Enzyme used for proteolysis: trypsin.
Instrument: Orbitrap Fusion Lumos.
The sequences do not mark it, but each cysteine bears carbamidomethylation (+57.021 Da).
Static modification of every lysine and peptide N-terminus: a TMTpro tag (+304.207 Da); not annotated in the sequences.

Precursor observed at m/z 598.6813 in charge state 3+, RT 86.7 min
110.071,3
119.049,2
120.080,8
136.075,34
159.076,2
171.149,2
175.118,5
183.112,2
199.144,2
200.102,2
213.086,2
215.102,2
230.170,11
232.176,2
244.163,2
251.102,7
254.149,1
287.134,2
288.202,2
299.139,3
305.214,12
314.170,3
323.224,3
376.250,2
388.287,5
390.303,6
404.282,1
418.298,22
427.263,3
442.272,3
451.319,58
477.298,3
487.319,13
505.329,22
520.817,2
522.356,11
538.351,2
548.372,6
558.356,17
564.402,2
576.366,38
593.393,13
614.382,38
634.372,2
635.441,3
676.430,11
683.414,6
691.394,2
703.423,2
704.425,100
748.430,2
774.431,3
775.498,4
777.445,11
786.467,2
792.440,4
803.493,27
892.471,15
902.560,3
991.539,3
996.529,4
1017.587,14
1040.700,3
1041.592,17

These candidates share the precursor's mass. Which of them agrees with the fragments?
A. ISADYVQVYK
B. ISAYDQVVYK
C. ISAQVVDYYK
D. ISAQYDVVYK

C
b and y ion matches: 6 for A, 5 for B, 12 for C and 6 for D.

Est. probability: 99%
Fragment annotation: b(4) (704.425) | y(1) (451.319) | y(2) (614.382) | b(3) (576.366) | imm Y (136.075) | b(5) (803.493) | b(1) (418.298) | b(2) (505.329) | b(3)-H2O (558.356) | y(4) (892.471) | b(7) (1017.587) | b(2)-H2O (487.319) | tag ion (305.214) | y(3) (777.445) | a(4) (676.430) | a(1) (390.303) | a(3) (548.372) | a(5) (775.498) | y(5) (991.539) | internal VVD (314.170) | b(6) (902.560) | b(5)-NH3 (786.467) | internal SAQ (287.134) | internal VD (215.102) | internal AQ (200.102) | internal VV (199.144) | internal SA (159.076) | internal VV-CO (171.149)